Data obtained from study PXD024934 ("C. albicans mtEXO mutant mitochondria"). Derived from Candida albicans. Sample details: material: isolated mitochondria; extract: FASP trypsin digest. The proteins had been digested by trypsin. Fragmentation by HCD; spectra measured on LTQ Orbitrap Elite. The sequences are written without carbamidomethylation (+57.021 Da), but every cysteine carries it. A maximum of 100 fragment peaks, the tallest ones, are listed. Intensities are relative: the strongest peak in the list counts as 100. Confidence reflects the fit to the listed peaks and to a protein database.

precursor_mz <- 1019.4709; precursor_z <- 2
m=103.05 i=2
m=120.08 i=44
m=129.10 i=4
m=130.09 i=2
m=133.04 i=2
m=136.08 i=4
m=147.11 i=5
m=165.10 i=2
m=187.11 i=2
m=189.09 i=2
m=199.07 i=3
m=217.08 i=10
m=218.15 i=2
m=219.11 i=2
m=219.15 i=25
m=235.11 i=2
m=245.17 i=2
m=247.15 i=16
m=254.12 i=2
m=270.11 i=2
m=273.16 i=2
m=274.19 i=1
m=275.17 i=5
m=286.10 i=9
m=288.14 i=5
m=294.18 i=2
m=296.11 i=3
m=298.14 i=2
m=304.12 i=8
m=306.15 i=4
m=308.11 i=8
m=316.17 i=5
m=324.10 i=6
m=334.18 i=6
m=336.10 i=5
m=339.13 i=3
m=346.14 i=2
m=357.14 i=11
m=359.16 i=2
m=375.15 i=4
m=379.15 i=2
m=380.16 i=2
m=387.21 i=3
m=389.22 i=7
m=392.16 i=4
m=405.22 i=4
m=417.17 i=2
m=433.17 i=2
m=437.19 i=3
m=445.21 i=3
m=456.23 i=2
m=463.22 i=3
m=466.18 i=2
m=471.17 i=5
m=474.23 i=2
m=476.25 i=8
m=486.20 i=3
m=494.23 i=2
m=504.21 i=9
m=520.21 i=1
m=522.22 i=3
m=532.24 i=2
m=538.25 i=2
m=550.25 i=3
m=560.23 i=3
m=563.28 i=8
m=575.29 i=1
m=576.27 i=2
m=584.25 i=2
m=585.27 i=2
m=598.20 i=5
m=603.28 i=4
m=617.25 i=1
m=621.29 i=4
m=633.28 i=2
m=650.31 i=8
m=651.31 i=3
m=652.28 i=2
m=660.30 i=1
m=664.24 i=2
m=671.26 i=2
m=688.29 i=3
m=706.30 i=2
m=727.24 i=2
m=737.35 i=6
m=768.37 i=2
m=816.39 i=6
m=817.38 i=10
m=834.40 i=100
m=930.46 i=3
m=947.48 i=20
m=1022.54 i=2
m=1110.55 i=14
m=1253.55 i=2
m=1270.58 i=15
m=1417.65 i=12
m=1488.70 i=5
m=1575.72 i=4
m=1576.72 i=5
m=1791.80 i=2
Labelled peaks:
m/z 147.11: y1 +K
m/z 218.15: y2 +A
m/z 275.17: y3 +G
m/z 389.22: y4 +N
m/z 476.25: y5 +S
m/z 563.28: y6 +S
m/z 650.31: y7 +S
m/z 737.35: y8 +S
m/z 834.40: y9 +P
m/z 947.48: y10 +L
m/z 1110.55: y11 +Y
m/z 1270.58: y12 +C
m/z 1417.65: y13 +F
m/z 1488.70: y14 +A
m/z 1575.72: y15 +S
m/z 1791.80: y17 +SE
m/z 247.15: b2 +FV
m/z 334.18: b3 +S
m/z 463.22: b4 +E
m/z 550.25: b5 +S
m/z 621.29: b6 +A
m/z 768.37: b7 +F
m/z 129.10: y1-H2O
m/z 130.09: y1-NH3
m/z 816.39: y9-H2O
m/z 817.38: y9-NH3
m/z 930.46: y10-NH3
m/z 1253.55: y12-NH3
m/z 316.17: b3-H2O
m/z 445.21: b4-H2O
m/z 532.24: b5-H2O
m/z 603.28: b6-H2O
m/z 219.15: a2
m/z 187.11: internal VS
m/z 189.09: internal SE-CO
m/z 199.07: internal SE-H2O
m/z 217.08: internal SE
m/z 219.11: internal AF
m/z 286.10: internal SES-H2O
m/z 288.14: internal SAF-H2O
m/z 296.11: internal CY-CO
m/z 304.12: internal SES
m/z 306.15: internal SAF
m/z 308.11: internal FC
m/z 324.10: internal CY
m/z 375.15: internal SESA
m/z 379.15: internal AFC
m/z 437.19: internal CYL
m/z 466.18: internal SAFC
m/z 471.17: internal FCY
m/z 560.23: internal PSSSSN
m/z 584.25: internal FCYL
m/z 120.08: imm(F)
m/z 133.04: imm(C(cam))
m/z 136.08: imm(Y)
m/z 1576.72: y15 isotope
Interpretation: FVSESAFCYLPSSSSNGAK (firm)
Mods: only the fixed ones
Molecular formula: C89H132N22O31S
Intensity explained: 80%
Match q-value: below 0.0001
Observed mass: 2036.927 Da